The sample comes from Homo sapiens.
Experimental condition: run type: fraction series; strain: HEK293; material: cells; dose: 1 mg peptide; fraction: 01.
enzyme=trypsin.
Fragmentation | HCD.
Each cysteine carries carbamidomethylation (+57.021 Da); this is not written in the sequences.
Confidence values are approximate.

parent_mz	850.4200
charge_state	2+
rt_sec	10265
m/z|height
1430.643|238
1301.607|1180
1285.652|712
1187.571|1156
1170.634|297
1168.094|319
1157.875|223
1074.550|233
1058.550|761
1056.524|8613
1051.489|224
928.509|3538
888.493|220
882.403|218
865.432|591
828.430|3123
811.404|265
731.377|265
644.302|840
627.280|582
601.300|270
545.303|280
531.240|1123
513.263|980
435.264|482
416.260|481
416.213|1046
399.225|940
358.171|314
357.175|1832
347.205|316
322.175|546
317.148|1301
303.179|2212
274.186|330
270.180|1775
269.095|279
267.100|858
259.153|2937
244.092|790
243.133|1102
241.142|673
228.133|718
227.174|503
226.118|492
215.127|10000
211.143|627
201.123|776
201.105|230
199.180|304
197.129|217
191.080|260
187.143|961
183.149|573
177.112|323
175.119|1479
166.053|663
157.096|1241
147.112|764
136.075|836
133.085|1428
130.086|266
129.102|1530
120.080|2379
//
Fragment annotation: 175.119: y1 +R; 416.260: y3 +QI; 545.303: y4 +E; 731.377: y5 +W; 828.430: y6 +P; 1056.524: y8 +PM; 1187.571: y9 +M; 1301.607: y10 +N; 1430.643: y11 +E; 157.096: b1 +[+43.0058]-L; 270.180: b2 +L; 399.225: b3 +E; 513.263: b4 +N; 644.302: b5 +M; 811.404: y6-NH3; 627.280: b5-NH3; 129.102: a1; 357.175: internal-LEN
Putative peptide: [+43.0058]-LLENMPMPWEQIR - very likely
Calculated monoisotopic mass: 1698.8222 Da; Source protein: Pre-mRNA-processing-splicing factor 8 (PRPF8, Q6P2Q9); Observed mass: 1698.825 Da; Residues whose order the peaks leave open: P6-M7, Q11-I12